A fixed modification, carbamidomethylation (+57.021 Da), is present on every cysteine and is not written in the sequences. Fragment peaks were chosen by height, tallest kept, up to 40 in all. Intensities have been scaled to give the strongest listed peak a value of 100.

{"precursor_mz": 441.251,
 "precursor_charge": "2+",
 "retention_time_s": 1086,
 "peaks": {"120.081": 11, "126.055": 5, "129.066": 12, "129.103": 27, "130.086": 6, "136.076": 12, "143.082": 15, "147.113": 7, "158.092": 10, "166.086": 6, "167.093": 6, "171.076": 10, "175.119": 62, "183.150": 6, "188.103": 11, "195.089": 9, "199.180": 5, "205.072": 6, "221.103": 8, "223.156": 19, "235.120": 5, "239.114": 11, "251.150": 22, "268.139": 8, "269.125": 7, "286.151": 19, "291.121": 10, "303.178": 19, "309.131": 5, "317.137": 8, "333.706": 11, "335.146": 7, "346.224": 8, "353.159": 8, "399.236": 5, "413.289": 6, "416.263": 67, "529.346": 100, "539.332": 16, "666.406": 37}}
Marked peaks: y1 = 175.119, y2 = 303.178, y3 = 416.263, y4 = 529.346, y5 = 666.406, y5^2 = 333.706, b3 = 353.159, y1-NH3 = 158.092, y2-NH3 = 286.151, y3-NH3 = 399.236, b3-H2O = 335.146, a2 = 188.103, int. TH-H2O = 221.103, int. HL-CO = 223.156, int. TH = 239.114, int. HL = 251.150
Peptide matches:
* NTHLIQR [almost certain, 99%]
Modified residues: none | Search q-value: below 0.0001 | Protein match: Transcriptional regulator, AbiEi antitoxin, Type IV TA system (PMI2317, B4F2G5) | Location: 165-171 | Taxon: Proteus mirabilis | Stretches of unproven order: N1-T2

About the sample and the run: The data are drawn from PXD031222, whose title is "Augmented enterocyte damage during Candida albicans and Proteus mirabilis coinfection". The study covers Candida albicans and Proteus mirabilis HI4320. Sample conditions: strain: HI4320; medium: KBM cell culture medium; treatment: none (unconditioned medium); time: 5 h. Digest: trypsin. The data come from Q Exactive HF.